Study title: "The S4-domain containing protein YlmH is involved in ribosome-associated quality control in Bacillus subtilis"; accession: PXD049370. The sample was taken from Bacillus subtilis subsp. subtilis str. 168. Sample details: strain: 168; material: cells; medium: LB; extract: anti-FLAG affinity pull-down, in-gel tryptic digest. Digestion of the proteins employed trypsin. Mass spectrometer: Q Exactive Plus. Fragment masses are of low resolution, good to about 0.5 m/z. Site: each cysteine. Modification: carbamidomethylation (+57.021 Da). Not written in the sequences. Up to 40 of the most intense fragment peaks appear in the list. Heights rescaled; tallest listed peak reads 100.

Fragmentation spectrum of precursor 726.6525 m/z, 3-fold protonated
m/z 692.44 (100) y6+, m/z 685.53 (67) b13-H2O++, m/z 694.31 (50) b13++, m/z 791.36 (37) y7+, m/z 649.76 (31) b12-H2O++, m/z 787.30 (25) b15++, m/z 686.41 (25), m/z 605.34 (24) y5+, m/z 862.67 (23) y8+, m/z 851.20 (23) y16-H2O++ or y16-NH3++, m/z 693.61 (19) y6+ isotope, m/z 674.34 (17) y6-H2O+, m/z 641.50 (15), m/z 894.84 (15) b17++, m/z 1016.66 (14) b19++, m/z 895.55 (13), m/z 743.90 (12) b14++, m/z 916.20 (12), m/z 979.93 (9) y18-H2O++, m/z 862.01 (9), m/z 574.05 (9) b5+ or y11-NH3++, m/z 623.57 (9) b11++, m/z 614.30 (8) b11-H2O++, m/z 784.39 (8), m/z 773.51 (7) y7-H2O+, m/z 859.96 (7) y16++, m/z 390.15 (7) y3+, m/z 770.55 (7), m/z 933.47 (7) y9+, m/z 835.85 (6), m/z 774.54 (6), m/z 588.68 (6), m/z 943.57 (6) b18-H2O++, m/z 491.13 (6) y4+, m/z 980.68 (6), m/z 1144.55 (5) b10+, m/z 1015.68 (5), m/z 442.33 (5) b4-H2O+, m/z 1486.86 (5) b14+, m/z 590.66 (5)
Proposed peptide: NSEENEPSQETAAVSNTDQK (near certain)
Mods: none
Chemical formula: C85H136N26O41
Monoisotopic mass: 2176.9356 Da
Precursor mass error: +0.0 ppm
Intensity explained: 82%
Cleavages seen: 10 of 19
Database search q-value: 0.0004
Protein's organism: Bacillus subtilis
Observed mass: 2176.936 Da
Residues the ladder does not order: N1-E4, N5-E10, D18-Q19